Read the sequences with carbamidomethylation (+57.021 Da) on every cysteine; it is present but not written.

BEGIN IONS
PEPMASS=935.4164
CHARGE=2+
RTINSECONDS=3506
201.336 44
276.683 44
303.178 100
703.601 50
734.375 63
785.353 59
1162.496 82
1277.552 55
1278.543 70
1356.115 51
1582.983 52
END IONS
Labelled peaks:
* 303.178 = y2+
* 785.353 = y6+
* 1162.496 = y9+
* 1277.552 = y10+
Peptide: SASSFLDTFEGYFDQR
Match confidence: 90%
Formula: C84H116N20O29 | Mass error: -1.8 ppm | Protein match: Origin recognition complex subunit 2 (ORC2, P32833) | Order not fixed by the main ion series: S1-L6, T8-E10, G11-D14, Q15-R16

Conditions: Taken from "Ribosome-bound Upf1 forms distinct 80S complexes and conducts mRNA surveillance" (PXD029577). In terms of species, the sample is from Saccharomyces cerevisiae. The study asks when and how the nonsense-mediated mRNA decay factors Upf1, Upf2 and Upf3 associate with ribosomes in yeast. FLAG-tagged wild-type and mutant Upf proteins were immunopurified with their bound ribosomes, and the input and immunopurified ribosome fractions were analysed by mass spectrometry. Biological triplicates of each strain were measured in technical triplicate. Sample conditions: method: Orbitrap Fusion Lumos, C-terminal FLAG tag dataset. The proteins were cleaved with trypsin.